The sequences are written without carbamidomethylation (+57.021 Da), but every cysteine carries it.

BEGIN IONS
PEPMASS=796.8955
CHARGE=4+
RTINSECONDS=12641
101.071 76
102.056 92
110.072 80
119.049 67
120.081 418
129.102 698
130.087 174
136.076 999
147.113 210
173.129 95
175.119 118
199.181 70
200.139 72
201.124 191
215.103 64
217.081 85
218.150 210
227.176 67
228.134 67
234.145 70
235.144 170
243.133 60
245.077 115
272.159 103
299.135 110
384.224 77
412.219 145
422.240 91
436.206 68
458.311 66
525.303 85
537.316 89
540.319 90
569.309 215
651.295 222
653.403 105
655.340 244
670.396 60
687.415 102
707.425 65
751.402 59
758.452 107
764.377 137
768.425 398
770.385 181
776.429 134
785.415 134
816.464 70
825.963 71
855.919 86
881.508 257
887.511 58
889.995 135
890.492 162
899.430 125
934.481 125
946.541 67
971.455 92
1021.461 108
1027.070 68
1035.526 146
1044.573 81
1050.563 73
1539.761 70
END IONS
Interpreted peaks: 147.113: y1, 218.150: y2, 422.240: y4, 569.309: y5, 1539.761: y13, 770.385: y13++, 855.919: y15++, 899.430: y16++, 1021.461: y18++, 655.340: b6, 768.425: b7, 881.508: b8, 1044.573: b9, 129.102: y1-H2O, 130.087: y1-NH3, 200.139: y2-H2O, 751.402: b7-NH3, 971.455: b18-NH3++, 201.124: a2, 199.181: internal-IL-CO, 215.103: internal-VD, 217.081: internal-ES, 227.176: internal-IL, 228.134: internal-NI, 245.077: internal-DE, 299.135: internal-PSN, 412.219: internal-PSNI, 525.303: internal-PSNIL, 102.056: imm E, 120.081: imm F, 136.076: imm Y
Candidates:
* DLKPSNILYVDESGNPESIRICDFGFAK (confidence 90%)
Modifications: only the fixed ones | Calculated mass: 3183.5547 Da

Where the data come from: The sample under study is from Homo sapiens. Conditions of this sample: material: peripheral blood mononuclear cells; treatment: inflammatory stimulation; extract: cytoplasmic protein fraction; method: Q Exactive, shotgun LC-MS/MS. The digesting enzyme was trypsin. The fragments were produced by HCD.